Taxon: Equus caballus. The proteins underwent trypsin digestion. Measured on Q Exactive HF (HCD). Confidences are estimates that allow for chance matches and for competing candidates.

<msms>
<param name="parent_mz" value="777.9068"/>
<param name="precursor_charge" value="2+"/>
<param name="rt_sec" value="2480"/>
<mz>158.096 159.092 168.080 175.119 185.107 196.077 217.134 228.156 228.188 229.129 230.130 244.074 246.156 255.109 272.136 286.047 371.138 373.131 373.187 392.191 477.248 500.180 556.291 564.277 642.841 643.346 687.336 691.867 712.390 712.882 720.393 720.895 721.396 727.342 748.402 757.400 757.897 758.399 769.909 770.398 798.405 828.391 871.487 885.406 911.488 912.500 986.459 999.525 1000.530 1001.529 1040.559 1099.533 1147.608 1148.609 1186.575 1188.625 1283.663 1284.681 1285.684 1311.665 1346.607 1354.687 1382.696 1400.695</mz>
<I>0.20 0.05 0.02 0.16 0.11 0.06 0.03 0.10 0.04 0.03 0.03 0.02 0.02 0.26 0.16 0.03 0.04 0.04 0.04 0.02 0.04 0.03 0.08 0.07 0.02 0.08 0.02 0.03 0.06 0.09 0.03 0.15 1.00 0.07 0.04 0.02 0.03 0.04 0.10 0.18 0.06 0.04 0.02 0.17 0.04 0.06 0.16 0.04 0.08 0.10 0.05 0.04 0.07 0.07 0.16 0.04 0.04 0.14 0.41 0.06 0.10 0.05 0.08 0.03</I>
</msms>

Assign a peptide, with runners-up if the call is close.
DRPFQLLEFYAR
P(correct): 0.99
Other candidates: none

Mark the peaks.
255.11 -> b2-NH3, 175.12 -> y1, 272.14 -> b2, 556.29 -> y4, 999.53 -> b8, 720.39 -> y11(2+), 229.13 -> y2-NH3, 757.40 -> b6, 246.16 -> y2, 392.19 -> y3-NH3

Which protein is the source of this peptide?
Lipocalin/cytosolic fatty-acid binding domain-containing protein (LOC100053601, A0A5F5PQP7), residues 178 to 189; the same sequence is also encoded elsewhere (other genes: 1).